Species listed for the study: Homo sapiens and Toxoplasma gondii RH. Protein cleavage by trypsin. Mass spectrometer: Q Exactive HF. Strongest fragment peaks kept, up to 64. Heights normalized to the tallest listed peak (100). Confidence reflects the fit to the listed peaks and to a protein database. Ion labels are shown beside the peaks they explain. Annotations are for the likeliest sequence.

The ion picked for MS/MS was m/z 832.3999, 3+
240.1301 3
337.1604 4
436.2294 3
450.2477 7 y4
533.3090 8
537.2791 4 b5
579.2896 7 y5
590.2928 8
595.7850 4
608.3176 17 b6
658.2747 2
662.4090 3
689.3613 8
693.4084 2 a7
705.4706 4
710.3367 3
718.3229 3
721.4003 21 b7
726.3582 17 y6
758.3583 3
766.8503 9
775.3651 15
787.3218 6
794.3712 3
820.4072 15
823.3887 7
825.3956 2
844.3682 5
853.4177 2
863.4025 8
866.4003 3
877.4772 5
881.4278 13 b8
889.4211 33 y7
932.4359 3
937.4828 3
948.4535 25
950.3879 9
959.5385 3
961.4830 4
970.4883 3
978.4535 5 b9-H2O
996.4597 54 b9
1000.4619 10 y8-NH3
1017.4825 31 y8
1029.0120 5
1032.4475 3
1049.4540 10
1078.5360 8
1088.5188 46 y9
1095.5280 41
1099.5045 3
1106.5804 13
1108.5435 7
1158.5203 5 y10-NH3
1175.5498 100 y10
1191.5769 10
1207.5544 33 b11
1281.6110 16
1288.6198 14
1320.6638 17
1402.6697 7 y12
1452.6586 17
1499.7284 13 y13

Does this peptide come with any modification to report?
Yes, it has carbamidomethylation on C8.

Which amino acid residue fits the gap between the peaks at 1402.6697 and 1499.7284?
Spacing 97.0587 -> proline (P), residue mass 97.0528.

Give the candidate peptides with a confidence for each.
HALSQAIC[+57.0215]DPNISAQYFEGAFR
Certainty: 99%
Alternative assignments: n/a
Probably mixed in: IPGNWFQMVSAQER (2+, m/z 831.91): y5 590.2928, y6 689.3613, y8 948.4535, y9 1095.5280, y10 1281.6110